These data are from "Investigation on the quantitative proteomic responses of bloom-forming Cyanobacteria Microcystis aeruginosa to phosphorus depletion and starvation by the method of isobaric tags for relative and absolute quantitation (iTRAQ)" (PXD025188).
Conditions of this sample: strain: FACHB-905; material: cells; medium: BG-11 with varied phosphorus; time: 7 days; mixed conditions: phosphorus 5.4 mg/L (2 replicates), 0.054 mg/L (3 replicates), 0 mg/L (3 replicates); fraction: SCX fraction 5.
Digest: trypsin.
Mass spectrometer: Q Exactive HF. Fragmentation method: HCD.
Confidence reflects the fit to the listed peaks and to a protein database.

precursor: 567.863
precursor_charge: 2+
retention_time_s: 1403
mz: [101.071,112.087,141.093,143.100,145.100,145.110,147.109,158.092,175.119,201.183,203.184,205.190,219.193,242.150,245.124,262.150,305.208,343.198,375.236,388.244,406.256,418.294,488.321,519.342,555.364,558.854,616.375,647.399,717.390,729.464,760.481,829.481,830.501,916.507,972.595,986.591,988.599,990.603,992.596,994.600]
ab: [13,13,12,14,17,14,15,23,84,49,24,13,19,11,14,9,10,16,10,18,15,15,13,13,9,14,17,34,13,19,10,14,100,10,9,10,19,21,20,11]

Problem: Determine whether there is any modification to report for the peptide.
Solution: Yes, the peptide is modified: an iTRAQ 8-plex tag on the N-terminus.

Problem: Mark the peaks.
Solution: {"y1 +R": 175.119, "y2 +S": 262.150, "y3 +L": 375.236, "y4 +I": 488.321, "y5 +Q": 616.375, "y6 +I": 729.464, "b1 +(+304.21)-T": 406.256, "b2 +I": 519.342, "b3 +Q": 647.399, "b4 +I": 760.481, "y1-NH3": 158.092, "y2-NH3": 245.124, "parent-H2O^2+": 558.854, "Imm-Q": 101.071, "Imm-R-NH3": 112.087}

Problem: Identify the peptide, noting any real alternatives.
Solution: (+304.21)-TIQILSR
Confidence: 0.90

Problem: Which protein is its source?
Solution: Chaperone protein ClpB (clpB1, B0JKF2), residues 192 to 198.

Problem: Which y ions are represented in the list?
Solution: y1, y2, y3, y4, y5 and y6.